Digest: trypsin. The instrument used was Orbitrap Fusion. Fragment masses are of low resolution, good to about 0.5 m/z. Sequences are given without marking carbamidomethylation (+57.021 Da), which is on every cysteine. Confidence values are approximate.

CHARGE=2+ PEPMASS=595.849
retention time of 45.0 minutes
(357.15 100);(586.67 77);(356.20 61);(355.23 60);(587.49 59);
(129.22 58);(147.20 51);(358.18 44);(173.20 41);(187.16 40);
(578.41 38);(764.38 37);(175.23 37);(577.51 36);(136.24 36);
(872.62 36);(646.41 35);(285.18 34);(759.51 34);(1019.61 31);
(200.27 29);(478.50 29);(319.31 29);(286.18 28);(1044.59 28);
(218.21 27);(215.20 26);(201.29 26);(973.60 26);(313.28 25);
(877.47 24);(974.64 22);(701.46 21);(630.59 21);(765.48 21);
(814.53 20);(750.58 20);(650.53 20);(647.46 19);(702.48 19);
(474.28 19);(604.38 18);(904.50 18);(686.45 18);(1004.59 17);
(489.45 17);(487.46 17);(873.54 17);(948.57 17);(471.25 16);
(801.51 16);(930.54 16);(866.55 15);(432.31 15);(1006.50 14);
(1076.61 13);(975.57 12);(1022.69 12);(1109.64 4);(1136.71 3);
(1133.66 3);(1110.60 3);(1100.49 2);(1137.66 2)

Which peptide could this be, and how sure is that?
RLFNDLLTAK (confidence 0.98)

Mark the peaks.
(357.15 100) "?";(586.67 77) "precursor-H2O++";(356.20 61) "?";(355.23 60) "?";(587.49 59) "?";
(129.22 58) "a1";(147.20 51) "y1";(358.18 44) "?";(173.20 41) "?";(187.16 40) "?";
(578.41 38) "?";(764.38 37) "?";(175.23 37) "?";(577.51 36) "?";(136.24 36) "?";
(872.62 36) "b7";(646.41 35) "b5";(285.18 34) "?";(759.51 34) "b6";(1019.61 31) "?";
(200.27 29) "y2-H2O";(478.50 29) "?";(319.31 29) "y3";(286.18 28) "?";(1044.59 28) "b9";
(218.21 27) "y2";(215.20 26) "?";(201.29 26) "?";(973.60 26) "b8";(313.28 25) "?";
(877.47 24) "?";(974.64 22) "?";(701.46 21) "?";(630.59 21) "?";(765.48 21) "?";
(814.53 20) "?";(750.58 20) "?";(650.53 20) "?";(647.46 19) "b5 isotope";(702.48 19) "?";
(474.28 19) "?";(604.38 18) "?";(904.50 18) "?";(686.45 18) "?";(1004.59 17) "?";
(489.45 17) "?";(487.46 17) "b8++";(873.54 17) "b7 isotope";(948.57 17) "?";(471.25 16) "?";
(801.51 16) "?";(930.54 16) "?";(866.55 15) "?";(432.31 15) "y4";(1006.50 14) "?";
(1076.61 13) "?";(975.57 12) "?";(1022.69 12) "?";(1109.64 4) "?";(1136.71 3) "?";
(1133.66 3) "?";(1110.60 3) "?";(1100.49 2) "?";(1137.66 2) "?"

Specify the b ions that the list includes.
b5, b6, b7, b8 and b9.

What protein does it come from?
Kinesin-like protein KIN-14A (KIN14A, Q9LX99), residues 131 to 140; number of other genes with the same peptide: 4.

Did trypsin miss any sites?
missed=1; after R1.

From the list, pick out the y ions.
y1, y2, y3 and y4.